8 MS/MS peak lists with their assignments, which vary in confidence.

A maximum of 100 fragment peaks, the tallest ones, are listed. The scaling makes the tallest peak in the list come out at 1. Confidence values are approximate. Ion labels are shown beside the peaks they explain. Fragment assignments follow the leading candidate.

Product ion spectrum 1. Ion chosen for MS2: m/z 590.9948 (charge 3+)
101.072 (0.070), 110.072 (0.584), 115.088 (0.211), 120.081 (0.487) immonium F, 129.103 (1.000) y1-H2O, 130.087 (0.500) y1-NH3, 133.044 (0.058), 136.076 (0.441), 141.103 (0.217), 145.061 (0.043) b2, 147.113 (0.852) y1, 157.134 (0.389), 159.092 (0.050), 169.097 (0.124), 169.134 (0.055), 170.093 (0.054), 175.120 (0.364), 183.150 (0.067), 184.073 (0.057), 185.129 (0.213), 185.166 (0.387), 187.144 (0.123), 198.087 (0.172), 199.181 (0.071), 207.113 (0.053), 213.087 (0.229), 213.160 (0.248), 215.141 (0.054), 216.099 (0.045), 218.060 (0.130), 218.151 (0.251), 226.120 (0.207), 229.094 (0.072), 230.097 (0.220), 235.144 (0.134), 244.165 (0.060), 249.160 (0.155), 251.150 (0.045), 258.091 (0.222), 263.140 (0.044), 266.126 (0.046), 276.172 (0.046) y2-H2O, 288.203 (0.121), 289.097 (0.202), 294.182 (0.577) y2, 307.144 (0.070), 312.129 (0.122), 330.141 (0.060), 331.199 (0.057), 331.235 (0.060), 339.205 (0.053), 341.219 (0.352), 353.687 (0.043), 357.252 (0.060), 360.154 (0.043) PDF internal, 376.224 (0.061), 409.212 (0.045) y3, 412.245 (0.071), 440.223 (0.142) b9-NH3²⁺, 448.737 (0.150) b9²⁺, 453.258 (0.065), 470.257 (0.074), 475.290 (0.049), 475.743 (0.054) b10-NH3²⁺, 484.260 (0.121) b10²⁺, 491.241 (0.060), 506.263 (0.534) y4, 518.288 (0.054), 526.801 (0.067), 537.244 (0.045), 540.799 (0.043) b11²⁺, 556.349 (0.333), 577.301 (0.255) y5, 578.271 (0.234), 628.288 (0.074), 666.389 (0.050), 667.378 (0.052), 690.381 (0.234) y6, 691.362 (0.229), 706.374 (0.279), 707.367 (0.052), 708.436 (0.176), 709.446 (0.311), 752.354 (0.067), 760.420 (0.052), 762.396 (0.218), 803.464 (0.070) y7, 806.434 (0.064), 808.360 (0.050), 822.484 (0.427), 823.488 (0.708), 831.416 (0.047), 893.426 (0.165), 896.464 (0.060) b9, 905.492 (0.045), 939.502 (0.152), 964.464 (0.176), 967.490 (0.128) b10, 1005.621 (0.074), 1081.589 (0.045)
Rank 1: GSNKRPAANAIIAPDFK with an M+1 precursor
Probability correct: 0.99
Formula: C78H128N24O23
Monoisotopic mass: 1768.9584 Da
Taxon: Neurospora crassa

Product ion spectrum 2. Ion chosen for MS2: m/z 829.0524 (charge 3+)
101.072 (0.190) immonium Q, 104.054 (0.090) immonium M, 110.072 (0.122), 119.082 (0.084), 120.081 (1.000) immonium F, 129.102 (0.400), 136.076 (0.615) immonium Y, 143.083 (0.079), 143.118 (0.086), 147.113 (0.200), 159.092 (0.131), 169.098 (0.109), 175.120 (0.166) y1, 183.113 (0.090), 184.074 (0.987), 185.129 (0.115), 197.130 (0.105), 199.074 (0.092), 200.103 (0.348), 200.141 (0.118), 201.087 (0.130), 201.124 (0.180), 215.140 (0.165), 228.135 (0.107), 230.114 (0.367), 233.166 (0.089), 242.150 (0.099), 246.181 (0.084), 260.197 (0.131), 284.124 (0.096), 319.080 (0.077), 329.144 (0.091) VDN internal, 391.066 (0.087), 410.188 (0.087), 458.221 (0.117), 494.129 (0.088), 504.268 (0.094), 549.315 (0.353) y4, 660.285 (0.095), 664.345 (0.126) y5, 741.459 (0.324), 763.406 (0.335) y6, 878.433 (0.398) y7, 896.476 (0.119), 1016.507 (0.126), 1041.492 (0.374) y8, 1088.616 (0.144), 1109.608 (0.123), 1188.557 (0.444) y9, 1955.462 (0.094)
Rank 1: VDMGASFIVTQM(+15.99)FYDVDNFLR with an M+1 precursor
Probability correct: 0.35
Not ruled out: VDM(+15.99)GASFIVTQMFYDVDNFLR with an M+1 precursor - 0.35; VDMGASFIVTQ(+0.98)M(+15.99)FYDVDNFLR - 0.20
Taxon: Neurospora crassa

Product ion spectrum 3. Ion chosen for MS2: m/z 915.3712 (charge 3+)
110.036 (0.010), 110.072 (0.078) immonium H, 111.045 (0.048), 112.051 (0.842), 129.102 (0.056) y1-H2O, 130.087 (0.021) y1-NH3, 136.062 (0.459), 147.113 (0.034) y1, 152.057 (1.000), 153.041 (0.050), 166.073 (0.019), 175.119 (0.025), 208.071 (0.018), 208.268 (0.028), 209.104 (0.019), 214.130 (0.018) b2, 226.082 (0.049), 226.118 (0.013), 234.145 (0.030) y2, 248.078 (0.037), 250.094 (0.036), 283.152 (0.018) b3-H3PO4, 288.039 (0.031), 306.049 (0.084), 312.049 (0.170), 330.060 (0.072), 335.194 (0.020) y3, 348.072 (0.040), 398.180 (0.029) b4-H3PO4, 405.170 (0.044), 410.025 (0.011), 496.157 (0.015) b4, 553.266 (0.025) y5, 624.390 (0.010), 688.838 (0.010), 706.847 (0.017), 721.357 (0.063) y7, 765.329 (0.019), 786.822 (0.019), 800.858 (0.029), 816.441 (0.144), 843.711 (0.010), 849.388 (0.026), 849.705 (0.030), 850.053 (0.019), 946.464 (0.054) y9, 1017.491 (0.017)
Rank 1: RGS(+79.97)DVSATSNGDS(+79.97)GHHAPQPASMTSK with an M+2 precursor
Probability correct: 0.35
Not ruled out: RGS(+79.97)DVSATS(+79.97)NGDSGHHAPQPASMTSK with an M+2 precursor - 0.20; RGS(+79.97)DVS(+79.97)ATSNGDSGHHAPQPASMTSK with an M+2 precursor - 0.15; RGS(+79.97)DVSAT(+79.97)SNGDSGHHAPQPASMTSK with an M+2 precursor - 0.10
Taxon: Neurospora crassa

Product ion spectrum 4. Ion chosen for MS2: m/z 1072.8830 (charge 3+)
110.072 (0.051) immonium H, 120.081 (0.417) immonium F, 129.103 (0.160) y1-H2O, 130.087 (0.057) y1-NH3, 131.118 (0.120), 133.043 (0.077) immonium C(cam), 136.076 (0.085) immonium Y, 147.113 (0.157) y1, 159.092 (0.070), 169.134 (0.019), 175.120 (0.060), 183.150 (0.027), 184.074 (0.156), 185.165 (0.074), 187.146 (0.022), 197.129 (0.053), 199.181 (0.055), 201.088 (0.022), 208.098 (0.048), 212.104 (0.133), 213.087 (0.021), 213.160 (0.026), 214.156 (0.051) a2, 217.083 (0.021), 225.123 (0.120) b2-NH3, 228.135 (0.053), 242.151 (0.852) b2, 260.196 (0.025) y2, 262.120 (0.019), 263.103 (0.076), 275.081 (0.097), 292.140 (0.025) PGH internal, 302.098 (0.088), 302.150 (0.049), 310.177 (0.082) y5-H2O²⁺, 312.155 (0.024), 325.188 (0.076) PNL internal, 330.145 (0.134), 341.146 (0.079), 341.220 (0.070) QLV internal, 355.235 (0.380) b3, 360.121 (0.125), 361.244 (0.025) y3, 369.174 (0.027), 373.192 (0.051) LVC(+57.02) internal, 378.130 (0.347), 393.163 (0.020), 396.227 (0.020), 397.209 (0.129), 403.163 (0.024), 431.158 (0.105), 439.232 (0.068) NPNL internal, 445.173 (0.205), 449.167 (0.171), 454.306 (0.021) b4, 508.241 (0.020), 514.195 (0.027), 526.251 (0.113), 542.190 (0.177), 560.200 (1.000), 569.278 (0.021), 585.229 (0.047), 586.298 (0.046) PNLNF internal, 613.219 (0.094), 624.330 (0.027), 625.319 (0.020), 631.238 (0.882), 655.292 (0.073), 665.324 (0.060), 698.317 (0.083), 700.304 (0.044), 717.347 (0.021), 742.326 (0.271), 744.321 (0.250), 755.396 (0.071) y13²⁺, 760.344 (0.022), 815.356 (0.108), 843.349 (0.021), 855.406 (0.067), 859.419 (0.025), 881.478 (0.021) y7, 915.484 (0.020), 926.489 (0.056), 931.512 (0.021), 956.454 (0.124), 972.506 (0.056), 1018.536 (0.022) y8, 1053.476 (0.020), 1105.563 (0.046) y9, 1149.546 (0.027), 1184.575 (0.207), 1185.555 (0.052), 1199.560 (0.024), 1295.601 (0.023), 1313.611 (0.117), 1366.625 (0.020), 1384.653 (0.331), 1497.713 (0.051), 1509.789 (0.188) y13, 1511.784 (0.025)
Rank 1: IQLVC(+57.02)NPNLNFMYVPGHLSHMLFETLK with an M+1 precursor
Probability correct: 0.75

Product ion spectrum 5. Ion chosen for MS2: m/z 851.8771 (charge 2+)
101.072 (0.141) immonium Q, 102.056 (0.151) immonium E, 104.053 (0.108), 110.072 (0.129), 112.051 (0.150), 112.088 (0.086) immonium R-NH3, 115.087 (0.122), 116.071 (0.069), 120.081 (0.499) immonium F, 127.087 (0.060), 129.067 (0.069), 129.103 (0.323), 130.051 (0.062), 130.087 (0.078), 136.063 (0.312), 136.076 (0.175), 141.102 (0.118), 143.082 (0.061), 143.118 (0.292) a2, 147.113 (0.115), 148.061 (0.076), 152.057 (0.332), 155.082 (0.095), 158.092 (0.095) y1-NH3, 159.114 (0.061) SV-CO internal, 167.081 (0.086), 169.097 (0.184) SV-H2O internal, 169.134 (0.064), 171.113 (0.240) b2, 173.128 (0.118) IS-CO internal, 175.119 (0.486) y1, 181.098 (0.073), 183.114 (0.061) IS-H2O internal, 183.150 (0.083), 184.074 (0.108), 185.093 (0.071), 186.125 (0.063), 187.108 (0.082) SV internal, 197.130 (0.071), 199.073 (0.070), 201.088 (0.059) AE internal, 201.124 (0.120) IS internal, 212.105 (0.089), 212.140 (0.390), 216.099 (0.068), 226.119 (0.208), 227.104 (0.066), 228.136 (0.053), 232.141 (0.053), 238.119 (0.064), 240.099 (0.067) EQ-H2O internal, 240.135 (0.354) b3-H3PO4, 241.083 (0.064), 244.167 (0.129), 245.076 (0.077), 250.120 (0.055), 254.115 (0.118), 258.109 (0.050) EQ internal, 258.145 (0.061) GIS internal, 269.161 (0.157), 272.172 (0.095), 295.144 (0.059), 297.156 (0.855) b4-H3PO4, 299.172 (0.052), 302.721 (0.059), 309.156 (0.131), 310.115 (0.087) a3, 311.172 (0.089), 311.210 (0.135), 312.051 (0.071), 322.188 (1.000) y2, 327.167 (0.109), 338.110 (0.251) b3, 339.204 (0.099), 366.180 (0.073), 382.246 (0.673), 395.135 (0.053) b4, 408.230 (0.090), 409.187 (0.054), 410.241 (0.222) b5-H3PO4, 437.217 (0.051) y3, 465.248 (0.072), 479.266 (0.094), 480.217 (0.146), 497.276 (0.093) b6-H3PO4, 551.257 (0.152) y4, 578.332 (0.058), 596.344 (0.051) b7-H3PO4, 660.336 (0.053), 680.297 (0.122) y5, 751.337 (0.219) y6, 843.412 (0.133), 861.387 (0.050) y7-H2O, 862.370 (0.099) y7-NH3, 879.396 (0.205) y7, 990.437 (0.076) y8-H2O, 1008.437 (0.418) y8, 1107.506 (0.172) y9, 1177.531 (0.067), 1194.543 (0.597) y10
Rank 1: AVS(+79.97)GISVEQAENDFR with an M+1 precursor
Probability correct: 0.99
Formula: C68H109N20O29P
Monoisotopic mass: 1700.7407 Da
Taxon: Neurospora crassa

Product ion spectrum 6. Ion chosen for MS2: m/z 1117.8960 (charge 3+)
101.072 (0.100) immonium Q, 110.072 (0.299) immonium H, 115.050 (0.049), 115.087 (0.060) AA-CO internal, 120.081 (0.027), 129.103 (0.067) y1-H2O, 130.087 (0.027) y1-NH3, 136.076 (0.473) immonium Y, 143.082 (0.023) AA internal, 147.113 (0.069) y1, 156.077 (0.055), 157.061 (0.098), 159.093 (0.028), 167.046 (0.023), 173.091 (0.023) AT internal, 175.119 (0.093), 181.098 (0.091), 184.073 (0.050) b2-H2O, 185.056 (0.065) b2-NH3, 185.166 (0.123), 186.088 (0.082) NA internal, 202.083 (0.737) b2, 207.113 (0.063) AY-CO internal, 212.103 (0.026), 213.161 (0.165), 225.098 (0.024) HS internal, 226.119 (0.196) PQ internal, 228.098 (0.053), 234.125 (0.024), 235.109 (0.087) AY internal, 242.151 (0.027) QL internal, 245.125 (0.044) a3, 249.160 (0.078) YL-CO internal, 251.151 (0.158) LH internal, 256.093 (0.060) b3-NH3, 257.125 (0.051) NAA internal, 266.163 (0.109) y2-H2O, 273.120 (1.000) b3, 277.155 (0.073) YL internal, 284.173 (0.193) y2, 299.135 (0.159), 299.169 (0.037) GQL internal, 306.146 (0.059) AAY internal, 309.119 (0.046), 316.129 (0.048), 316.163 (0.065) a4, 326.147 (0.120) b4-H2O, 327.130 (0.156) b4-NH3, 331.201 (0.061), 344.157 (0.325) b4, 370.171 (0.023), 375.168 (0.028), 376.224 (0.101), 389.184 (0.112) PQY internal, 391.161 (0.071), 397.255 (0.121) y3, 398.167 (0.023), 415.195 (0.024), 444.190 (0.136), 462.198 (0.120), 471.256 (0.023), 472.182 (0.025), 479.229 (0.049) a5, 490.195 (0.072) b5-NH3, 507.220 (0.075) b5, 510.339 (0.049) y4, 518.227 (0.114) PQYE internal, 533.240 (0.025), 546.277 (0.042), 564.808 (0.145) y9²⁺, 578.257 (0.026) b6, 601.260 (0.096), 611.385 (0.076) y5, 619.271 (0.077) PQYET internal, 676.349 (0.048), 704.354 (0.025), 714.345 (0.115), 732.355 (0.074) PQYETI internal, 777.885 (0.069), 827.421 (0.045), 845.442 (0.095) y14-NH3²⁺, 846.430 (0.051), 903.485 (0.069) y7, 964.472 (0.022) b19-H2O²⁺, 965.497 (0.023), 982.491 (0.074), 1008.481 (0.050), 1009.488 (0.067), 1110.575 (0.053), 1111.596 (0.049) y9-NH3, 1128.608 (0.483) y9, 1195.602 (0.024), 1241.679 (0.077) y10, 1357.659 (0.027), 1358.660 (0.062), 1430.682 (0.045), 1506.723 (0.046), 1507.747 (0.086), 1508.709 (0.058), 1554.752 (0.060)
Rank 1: SNAAYATGQLILHSTDSNTYLPQYETILHK with an M+2 precursor
Probability correct: 0.75
Not ruled out: SNAAYATGQLILHSTDSN(+0.98)TYLPQYETILHK with an M+1 precursor - 0.05
Taxon: Neurospora crassa

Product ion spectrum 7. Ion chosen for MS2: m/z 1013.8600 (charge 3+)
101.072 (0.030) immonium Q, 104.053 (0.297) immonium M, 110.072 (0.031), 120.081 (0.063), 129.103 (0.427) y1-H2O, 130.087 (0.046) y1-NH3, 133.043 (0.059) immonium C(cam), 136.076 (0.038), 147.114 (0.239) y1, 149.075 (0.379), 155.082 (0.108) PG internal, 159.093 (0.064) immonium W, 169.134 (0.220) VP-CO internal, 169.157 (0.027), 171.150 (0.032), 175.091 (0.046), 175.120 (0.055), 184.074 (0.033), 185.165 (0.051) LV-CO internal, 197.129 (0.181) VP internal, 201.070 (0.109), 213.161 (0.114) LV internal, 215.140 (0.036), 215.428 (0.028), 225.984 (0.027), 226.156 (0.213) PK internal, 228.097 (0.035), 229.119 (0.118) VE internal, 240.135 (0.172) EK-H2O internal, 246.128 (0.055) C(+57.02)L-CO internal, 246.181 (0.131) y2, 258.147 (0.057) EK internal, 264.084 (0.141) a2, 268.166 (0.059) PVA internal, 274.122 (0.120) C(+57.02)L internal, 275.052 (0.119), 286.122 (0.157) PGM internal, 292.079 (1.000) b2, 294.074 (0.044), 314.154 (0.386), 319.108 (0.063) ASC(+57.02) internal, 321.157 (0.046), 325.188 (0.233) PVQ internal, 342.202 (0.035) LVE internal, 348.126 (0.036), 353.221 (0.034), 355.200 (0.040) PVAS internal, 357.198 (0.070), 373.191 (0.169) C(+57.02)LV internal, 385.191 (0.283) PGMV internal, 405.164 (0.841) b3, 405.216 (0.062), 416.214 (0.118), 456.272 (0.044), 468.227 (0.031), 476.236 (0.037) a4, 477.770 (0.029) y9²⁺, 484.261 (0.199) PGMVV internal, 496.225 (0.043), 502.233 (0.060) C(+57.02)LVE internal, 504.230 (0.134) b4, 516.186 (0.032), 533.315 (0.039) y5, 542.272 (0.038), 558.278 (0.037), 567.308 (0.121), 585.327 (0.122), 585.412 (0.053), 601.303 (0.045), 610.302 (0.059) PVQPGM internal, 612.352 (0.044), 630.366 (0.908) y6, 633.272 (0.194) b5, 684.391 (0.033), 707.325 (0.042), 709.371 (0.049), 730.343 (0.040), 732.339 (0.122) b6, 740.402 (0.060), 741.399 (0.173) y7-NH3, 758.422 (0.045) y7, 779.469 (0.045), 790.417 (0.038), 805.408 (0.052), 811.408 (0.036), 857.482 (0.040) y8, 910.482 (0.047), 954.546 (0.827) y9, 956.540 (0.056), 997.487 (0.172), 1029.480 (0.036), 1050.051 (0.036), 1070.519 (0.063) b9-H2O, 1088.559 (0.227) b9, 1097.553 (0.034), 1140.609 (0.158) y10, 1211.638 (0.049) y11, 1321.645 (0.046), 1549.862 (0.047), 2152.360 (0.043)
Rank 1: MC(+57.02)LVEVEKVPKPVASC(+57.02)AWPVQPGMVVK with an M+1 precursor
Probability correct: 0.99
Formula: C136H224N34O36S4
Monoisotopic mass: 3037.5625 Da
Taxon: Neurospora crassa

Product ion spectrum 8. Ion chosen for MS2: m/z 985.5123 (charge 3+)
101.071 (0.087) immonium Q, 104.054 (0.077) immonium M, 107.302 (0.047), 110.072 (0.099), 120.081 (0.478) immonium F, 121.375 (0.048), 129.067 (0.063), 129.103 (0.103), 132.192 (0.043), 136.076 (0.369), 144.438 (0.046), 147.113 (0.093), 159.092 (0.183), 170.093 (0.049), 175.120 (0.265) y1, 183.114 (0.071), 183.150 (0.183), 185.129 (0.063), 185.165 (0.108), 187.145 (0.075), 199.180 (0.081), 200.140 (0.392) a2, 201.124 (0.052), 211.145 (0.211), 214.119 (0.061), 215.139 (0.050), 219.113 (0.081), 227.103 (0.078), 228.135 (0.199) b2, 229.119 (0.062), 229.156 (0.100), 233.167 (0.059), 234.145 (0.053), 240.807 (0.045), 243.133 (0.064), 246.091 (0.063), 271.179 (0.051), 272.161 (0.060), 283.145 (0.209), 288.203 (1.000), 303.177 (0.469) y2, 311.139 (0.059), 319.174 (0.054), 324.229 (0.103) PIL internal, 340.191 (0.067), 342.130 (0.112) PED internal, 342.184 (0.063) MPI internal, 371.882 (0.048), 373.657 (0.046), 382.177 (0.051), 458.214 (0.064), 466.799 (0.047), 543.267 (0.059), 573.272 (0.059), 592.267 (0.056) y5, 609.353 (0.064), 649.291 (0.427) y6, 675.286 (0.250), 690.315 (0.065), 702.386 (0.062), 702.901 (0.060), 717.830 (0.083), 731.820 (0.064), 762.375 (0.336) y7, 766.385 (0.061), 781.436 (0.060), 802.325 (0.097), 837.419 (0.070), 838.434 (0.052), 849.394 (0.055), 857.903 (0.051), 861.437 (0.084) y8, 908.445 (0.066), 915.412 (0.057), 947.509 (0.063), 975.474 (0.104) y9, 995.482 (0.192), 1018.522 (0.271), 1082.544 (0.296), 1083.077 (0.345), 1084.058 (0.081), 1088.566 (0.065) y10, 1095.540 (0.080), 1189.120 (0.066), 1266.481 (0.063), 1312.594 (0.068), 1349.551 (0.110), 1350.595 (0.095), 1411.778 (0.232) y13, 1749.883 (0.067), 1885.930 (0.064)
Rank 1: NIPEDSFPEILGVMPILLNVLGSSDQR with an M+1 precursor
Probability correct: 0.70
Not ruled out: N(+0.98)IPEDSFPEILGVMPILLNVLGSSDQR - 0.15
Taxon: Neurospora crassa

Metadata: Sample organism: Neurospora crassa. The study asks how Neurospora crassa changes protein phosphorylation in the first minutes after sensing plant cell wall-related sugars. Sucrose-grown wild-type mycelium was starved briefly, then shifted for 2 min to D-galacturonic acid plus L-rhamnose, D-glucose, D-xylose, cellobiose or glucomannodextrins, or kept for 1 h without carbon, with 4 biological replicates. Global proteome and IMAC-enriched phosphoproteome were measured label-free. Protease: trypsin. Acquisition instrument: Q Exactive.